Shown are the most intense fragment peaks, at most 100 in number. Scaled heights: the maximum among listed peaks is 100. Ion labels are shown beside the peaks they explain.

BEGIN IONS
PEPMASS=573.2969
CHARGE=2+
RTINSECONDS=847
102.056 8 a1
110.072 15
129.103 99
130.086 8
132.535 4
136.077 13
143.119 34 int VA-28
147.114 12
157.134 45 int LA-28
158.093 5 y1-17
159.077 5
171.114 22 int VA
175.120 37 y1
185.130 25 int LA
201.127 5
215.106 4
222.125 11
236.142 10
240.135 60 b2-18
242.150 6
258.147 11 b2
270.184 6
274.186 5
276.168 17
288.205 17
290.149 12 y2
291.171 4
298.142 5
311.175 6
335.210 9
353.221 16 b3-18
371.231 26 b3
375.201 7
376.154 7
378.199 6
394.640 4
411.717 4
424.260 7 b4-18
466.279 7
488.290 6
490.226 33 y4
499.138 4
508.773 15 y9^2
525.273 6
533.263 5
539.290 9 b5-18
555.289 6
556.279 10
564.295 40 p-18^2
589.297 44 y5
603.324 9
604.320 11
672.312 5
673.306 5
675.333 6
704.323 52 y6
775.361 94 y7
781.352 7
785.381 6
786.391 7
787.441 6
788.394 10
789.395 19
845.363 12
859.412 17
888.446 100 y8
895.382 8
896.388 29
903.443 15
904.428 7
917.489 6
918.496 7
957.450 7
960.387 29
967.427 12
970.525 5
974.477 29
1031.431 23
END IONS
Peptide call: EKLADVAEDR - 0.99
PTMs: none; Formula: C47H80N14O19; Calculated monoisotopic mass: 1144.5724 Da; Precursor error: +6.0 ppm; Bonds covered: 8 of 9; Observed mass: 1144.579 Da; Residues whose order the peaks leave open: A7-E8

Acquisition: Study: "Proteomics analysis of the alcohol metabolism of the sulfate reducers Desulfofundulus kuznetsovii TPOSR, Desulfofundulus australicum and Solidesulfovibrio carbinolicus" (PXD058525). The protease used was trypsin. The instrument was Orbitrap Exploris 480, and the fragmentation method was HCD.